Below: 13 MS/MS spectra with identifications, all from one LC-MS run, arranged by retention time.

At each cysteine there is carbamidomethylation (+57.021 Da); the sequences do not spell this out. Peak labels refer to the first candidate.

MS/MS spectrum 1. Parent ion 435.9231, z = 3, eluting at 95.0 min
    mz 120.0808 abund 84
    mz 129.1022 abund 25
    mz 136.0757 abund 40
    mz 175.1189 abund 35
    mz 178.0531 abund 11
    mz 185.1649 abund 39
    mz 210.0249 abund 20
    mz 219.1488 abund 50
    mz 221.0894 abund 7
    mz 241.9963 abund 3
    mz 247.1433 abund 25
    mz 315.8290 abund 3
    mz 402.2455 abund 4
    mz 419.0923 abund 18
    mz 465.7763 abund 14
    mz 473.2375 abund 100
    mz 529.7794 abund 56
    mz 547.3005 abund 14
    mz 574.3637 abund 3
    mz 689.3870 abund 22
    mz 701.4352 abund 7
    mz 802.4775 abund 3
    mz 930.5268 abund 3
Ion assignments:
ion	m/z
imm(Y)	136.0757
y1	175.1189
a2	185.1649
y9^2	465.7763
y10^2	547.3005
y5	574.3637
y6	689.3870
y7	802.4775
y9	930.5268
Best hit: IVYGALDTVKAR
Estimated probability: 0.99
Chemical formula: C59H100N16O17; Calculated mass: 1304.7452 Da; Error: +1.7 ppm; Source protein: Small ribosomal subunit protein uS7 (rpsG, Q88QN9); Organism: Pseudomonas putida

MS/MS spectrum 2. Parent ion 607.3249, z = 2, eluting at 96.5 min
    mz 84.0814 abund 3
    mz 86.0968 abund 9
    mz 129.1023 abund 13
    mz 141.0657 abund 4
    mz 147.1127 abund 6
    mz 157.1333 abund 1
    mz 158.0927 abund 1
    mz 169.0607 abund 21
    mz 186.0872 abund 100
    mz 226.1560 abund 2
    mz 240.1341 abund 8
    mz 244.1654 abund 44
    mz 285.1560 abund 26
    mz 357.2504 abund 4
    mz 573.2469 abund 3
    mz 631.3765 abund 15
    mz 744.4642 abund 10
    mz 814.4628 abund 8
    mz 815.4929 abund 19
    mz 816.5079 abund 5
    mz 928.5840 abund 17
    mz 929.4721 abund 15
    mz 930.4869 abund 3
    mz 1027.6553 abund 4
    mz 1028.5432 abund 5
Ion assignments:
ion	m/z
imm(K-17)	84.0814
imm(L/I)	86.0968
y1-18	129.1023
y1	147.1127
a2	158.0927
b2-17	169.0607
b2	186.0872
y2-18	226.1560
y2	244.1654
b3	285.1560
y3	357.2504
y7	814.4628
Best hit: ANVDTDQIIPK
Estimated probability: 0.99
Chemical formula: C52H88N14O19; Calculated mass: 1212.6350 Da; Error: +0.2 ppm; Source protein: 3-isopropylmalate dehydratase small subunit (leuD, Q88LE7); Organism: Pseudomonas putida
Likely co-fragmented peptide: GQVLAIGGLKEK, 2+, precursor 606.87. Ions: y6 631.3765, y7 744.4642, y8 815.4929, y9 928.5840, y10 1027.6553

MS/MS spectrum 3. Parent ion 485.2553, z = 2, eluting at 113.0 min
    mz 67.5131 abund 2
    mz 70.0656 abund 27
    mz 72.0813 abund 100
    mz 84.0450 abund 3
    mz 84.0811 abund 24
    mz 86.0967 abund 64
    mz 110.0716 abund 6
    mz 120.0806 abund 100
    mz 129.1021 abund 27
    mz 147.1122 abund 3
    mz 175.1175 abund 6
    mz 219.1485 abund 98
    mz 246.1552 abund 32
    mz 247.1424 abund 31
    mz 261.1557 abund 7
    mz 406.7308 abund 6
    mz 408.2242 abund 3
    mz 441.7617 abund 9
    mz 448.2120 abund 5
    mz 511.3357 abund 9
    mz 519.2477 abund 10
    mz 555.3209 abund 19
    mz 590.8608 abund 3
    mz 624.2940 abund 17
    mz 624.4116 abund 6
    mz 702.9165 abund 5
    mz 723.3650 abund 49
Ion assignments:
ion	m/z
imm(V)	72.0813
imm(K-17)	84.0811
imm(F)	120.0806
y1-18	129.1021
y1	147.1122
a2	219.1485
b2	247.1424
y2	261.1557
y3	408.2242
y5	624.2940
y6	723.3650
Best hit: FVVTDFNK
Estimated probability: 0.99
Chemical formula: C46H68N10O13; Calculated mass: 968.4967 Da; Error: -0.7 ppm; Source protein: Cytochrome c-type biogenesis protein CcmE (ccmE, Q88EX9); Organism: Pseudomonas putida

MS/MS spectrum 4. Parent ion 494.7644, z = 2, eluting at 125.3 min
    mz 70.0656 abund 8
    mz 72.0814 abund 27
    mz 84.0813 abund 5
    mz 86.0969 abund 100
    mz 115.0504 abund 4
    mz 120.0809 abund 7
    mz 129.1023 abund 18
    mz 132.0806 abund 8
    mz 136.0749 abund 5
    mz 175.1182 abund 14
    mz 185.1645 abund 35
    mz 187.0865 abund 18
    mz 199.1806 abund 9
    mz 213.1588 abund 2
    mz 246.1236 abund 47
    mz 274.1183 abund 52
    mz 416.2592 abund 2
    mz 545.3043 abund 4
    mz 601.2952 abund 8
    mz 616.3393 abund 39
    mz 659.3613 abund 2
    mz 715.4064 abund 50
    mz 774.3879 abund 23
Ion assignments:
ion	m/z
imm(V)	72.0814
imm(L/I)	86.0969
y1	175.1182
a2	246.1236
b2	274.1183
y3	416.2592
y4	545.3043
y5	616.3393
y6	715.4064
Best hit: SWVAELQR
Estimated probability: 0.99
Chemical formula: C44H69N13O13; Calculated mass: 987.5138 Da; Error: +0.5 ppm; Source protein: DNA polymerase I (polA, Q88RK6); Organism: Pseudomonas putida

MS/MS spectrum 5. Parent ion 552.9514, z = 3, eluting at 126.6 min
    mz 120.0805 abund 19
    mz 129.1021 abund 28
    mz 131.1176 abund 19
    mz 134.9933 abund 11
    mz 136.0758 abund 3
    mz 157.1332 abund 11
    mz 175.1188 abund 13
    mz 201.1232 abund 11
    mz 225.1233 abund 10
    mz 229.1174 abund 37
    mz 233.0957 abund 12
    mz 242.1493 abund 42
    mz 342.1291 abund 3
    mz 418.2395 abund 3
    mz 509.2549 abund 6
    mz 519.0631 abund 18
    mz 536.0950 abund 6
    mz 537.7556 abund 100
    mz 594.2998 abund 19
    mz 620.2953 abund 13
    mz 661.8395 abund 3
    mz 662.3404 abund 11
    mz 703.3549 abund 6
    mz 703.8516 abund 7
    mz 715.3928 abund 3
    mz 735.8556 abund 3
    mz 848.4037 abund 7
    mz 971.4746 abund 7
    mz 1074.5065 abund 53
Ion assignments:
ion	m/z
y1	175.1188
internal IS	201.1232
b2-17	225.1233
internal VE	229.1174
b2	242.1493
internal PED	342.1291
y3	418.2395
y9^2	537.7556
y10^2	594.2998
y5	620.2953
y7	848.4037
y9	1074.5065
Best hit: IQVELPEDISDKDR
Estimated probability: 0.99
Chemical formula: C70H117N19O27; Calculated mass: 1655.8366 Da; Error: -2.6 ppm; Source protein: Cofactor of beta-methylthiolation of ribosomal protein S12 (ycaO, Q88GU7); Organism: Pseudomonas putida

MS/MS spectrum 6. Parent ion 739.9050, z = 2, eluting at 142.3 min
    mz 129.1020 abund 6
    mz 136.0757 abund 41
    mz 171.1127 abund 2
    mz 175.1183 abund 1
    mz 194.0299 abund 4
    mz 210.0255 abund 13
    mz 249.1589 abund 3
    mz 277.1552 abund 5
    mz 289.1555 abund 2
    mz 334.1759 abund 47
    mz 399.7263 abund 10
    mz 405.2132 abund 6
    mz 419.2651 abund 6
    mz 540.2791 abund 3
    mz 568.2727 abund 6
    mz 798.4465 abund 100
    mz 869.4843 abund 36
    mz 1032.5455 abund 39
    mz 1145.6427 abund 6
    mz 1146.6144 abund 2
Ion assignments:
ion	m/z
imm(Y)	136.0757
b2	171.1127
y1	175.1183
internal YL-28	249.1589
internal YL	277.1552
b3	334.1759
y7^2	399.7263
y7	798.4465
y8	869.4843
y9	1032.5455
Best hit: IGYLYAPPQTLSR
Estimated probability: 0.99
Chemical formula: C69H107N17O19; Calculated mass: 1477.7929 Da; Error: +1.7 ppm; Source protein: Transcriptional regulator, GntR family (PP_0486, Q88QK4); Organism: Pseudomonas putida

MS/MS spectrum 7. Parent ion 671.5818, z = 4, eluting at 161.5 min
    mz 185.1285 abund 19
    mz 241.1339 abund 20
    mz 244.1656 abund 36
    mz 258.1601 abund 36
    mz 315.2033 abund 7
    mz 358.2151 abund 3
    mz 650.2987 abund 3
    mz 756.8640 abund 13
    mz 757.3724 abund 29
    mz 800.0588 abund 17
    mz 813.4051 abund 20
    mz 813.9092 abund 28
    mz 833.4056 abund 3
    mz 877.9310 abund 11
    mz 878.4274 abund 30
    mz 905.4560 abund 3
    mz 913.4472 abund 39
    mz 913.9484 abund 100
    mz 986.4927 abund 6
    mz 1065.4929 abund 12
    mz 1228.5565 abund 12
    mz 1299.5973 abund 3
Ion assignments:
ion	m/z
a2	258.1601
y11^2	650.2987
b6	757.3724
y22^3	800.0588
y8	905.4560
y17^2	913.4472
y9	1065.4929
y10	1228.5565
y11	1299.5973
Best hit: WVEADRTLAASALAYCEGKESLDK
Estimated probability: 0.90
Chemical formula: C116H183N31O40S; Calculated mass: 2682.2959 Da; Error: +0.8 ppm; Source protein: Imelysin-like domain-containing protein (PP_0909, Q88PE1); Organism: Pseudomonas putida

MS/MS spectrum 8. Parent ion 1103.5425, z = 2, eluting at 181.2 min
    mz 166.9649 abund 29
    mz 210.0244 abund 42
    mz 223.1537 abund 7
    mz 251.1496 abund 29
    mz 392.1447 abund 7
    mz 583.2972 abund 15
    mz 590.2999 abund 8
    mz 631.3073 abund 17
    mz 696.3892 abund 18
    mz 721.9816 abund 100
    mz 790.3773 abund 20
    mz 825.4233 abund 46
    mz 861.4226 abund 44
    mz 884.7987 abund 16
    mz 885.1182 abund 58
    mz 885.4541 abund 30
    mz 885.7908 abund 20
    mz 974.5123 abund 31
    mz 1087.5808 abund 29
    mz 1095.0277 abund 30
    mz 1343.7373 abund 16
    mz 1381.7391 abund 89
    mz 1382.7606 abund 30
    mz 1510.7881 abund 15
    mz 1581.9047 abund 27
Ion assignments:
ion	m/z
b3	392.1447
y5	590.2999
y7	790.3773
y8	861.4226
y9	974.5123
y10	1087.5808
prec-17^2	1095.0277
y12	1343.7373
Best hit: FEDLENDQKLLAAEAWSAR
Estimated probability: 0.90
Chemical formula: C97H148N26O33; Calculated mass: 2205.0702 Da; Error: +0.1 ppm; Source protein: Glutamate synthase [NADPH] large chain (gltB, Q88CV4); Organism: Pseudomonas putida
Likely co-fragmented peptide: HINFAIEPGEAIGIIGQNGAGK, 2+, precursor 1103.58. Ions: b2 251.1496, b5 583.2972, b7 825.4233, y15 1381.7391, y16 1510.7881

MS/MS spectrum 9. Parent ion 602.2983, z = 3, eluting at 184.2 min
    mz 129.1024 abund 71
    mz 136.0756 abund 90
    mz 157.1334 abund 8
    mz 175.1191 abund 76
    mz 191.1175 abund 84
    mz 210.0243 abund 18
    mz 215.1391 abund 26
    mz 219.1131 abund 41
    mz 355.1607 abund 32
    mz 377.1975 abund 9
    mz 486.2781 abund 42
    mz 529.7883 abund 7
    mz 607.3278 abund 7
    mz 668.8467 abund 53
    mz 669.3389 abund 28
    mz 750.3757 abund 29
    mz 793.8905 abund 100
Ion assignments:
ion	m/z
imm(Y)	136.0756
y1	175.1191
a2	191.1175
b2	219.1131
y8^2	486.2781
y9^2	529.7883
y11^2	668.8467
y12^2	750.3757
y13^2	793.8905
Best hit: AFSYMFSPGFEPLRR
Estimated probability: 0.90
Chemical formula: C85H121N21O21S; Calculated mass: 1803.8767 Da; Error: -2.0 ppm; Source protein: Transcriptional regulator, GntR family (PP_4197, Q88FA1); Organism: Pseudomonas putida

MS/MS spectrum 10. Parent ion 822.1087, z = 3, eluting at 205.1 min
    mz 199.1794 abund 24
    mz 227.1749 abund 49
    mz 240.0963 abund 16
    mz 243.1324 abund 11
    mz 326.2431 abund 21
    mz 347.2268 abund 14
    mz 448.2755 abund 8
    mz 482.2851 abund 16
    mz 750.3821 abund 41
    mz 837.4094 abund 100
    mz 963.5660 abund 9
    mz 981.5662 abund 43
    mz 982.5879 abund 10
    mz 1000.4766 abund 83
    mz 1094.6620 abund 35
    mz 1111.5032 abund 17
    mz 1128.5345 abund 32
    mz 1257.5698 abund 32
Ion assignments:
ion	m/z
a2	199.1794
b2	227.1749
internal LE	243.1324
b3	326.2431
y3	347.2268
y4	448.2755
y7	750.3821
y8	837.4094
b9-18	963.5660
b9	981.5662
y9	1000.4766
b10	1094.6620
y10-17	1111.5032
y10	1128.5345
y11	1257.5698
Best hit: LLVLQQQSALLEQYSGNMTTVK
Estimated probability: 0.99
Chemical formula: C108H182N28O35S; Calculated mass: 2463.3043 Da; Error: -0.0 ppm; Source protein: Flagellar hook-associated protein FlgL (flgL, Q88ES3); Organism: Pseudomonas putida

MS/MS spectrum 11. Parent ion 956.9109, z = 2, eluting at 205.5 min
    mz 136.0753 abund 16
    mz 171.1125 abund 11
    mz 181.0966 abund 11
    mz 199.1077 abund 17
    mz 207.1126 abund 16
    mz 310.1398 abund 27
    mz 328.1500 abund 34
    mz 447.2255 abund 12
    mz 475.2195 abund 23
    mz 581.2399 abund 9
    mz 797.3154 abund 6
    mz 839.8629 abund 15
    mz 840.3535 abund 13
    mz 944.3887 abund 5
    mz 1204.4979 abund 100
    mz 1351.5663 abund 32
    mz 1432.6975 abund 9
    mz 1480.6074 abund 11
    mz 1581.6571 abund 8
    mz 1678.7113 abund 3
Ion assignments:
ion	m/z
imm(Y)	136.0753
internal PT-28	171.1125
internal PT-18	181.0966
internal PT	199.1077
a2	207.1126
internal PTE-18	310.1398
internal PTE	328.1500
internal PTEF	475.2195
y5	581.2399
y7	797.3154
y14^2	839.8629
y8	944.3887
y10	1204.4979
y11	1351.5663
y12	1480.6074
y13	1581.6571
y14	1678.7113
Best hit: AYPTEFPYFTDMGMDK
Estimated probability: 0.99
Chemical formula: C88H121N17O27S2; Calculated mass: 1911.8059 Da; Error: +0.7 ppm; Source protein: Dipeptide ABC transporter-periplasmic binding protein (dppA-III, Q88PG5); Organism: Pseudomonas putida

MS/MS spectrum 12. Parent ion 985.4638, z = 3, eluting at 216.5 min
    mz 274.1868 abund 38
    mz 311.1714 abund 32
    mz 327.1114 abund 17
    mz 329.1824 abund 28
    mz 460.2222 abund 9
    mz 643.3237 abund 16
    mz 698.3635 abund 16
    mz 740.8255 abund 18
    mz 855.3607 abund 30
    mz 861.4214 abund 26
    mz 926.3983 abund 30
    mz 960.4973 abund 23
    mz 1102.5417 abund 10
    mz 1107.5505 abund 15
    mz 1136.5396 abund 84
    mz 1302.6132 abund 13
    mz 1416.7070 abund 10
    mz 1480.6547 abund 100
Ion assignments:
ion	m/z
y2	274.1868
b3-18	311.1714
b3	329.1824
b4	460.2222
internal PGNFNI	643.3237
y13^2	740.8255
y7	855.3607
y8	926.3983
b10	1102.5417
y10	1136.5396
y13	1480.6547
Best hit: VTQMPGNFNILASTPSCPIAGMYDDVR
Estimated probability: 0.90
Chemical formula: C127H200N34O41S3; Calculated mass: 2953.3772 Da; Error: -2.6 ppm; Source protein: GMP synthase [glutamine-hydrolyzing] (guaA, Q88P21); Organism: Pseudomonas putida

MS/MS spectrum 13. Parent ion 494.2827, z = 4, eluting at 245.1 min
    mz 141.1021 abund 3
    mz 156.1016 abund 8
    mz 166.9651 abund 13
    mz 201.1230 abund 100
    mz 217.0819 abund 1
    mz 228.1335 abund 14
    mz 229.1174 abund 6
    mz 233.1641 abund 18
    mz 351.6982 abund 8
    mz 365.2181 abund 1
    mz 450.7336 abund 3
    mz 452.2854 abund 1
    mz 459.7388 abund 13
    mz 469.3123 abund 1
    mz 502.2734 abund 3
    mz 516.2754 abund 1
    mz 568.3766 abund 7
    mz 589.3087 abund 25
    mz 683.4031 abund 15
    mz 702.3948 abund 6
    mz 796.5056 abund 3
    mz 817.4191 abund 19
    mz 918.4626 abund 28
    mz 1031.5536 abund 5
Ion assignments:
ion	m/z
a2	201.1230
internal TD	217.0819
internal LN	228.1335
b2	229.1174
y6^2	351.6982
y3	365.2181
y8-18^2	450.7336
y8^2	459.7388
internal KLNI	469.3123
y4	502.2734
y9^2	516.2754
y5	589.3087
b6	683.4031
y6	702.3948
b7	796.5056
y7	817.4191
y8	918.4626
y9	1031.5536
Best hit: DIVKLNIFLTDLSHFAK
Estimated probability: 0.99
Chemical formula: C93H148N22O25; Calculated mass: 1973.0986 Da; Error: +1.6 ppm; Source protein: Aminoacrylate/iminopropionate hydrolase/deaminase (ridA, Q88C80); Organism: Pseudomonas putida

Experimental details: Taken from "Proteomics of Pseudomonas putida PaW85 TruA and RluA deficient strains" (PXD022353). The sample originates from Pseudomonas putida KT2440. Conditions of this sample: strain: PaW85 (KT2440 isogenic); material: whole cells; genotype: rluA deletion; medium: M9 glucose + casamino acids; time: mid-log phase. The peptides result from digestion with trypsin. Source instrument: LTQ Orbitrap XL.